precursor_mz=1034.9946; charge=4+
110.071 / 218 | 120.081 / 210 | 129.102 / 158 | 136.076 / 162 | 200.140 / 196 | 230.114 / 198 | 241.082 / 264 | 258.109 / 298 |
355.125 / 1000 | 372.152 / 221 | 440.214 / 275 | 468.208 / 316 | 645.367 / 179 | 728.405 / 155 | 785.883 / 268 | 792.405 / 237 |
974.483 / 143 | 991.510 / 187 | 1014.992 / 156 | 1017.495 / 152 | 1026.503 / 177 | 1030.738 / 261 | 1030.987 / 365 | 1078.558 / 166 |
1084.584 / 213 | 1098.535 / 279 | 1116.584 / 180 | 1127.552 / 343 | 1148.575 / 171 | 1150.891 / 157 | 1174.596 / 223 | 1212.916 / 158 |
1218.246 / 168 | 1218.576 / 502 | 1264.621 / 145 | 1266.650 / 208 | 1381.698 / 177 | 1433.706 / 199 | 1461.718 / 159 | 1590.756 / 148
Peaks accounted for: 645.367 y6+; 792.405 y7+ +M[Oxidation]; 1148.575 y10+ +EQV; 1433.706 y13+ +GLD; 785.883 y14++ +H; 991.510 y18++; 1116.584 y20++ +HL; 974.483 y26+++; 1017.495 y27+++ +E; 1150.891 y31+++; 1218.246 y33+++ +SD; 258.109 b2+ +QE; 372.152 b3+ +N; 728.405 y7-CH4SO+; 1084.584 y20-CH4SO++; 241.082 b2-NH3+; 355.125 b3-NH3+; 468.208 b4-NH3+; 230.114 a2+; 1030.738 parent-NH3++++; 110.071 immonium H; 1030.987 parent-NH3++++ 13C; 1218.576 y33+++ 13C
Leading candidate: QENLSDASLEEC[Carbamidomethyl]ETALDHLIQGIHGLDEQVM[Oxidation]AAVQTR, 90%
Modifications: carbamidomethylation on C12 and oxidation on M31 | Molecular formula: C171H278N50O65S2 | Monoisotopic mass: 4135.9427 Da | Precursor mass error: +1.6 ppm | Bond coverage: 13 of 36 | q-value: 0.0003 | Neutral mass: 4135.949 Da | Stretches of unproven order: Q1-E2, S5-D6, A7-E10, C12-D17, H18-L19, I20-I23, G25-D27, E28-V30, A32-R37

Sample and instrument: The sample was digested using trypsin. The instrument was Orbitrap Exploris 480, and the fragmentation method was HCD.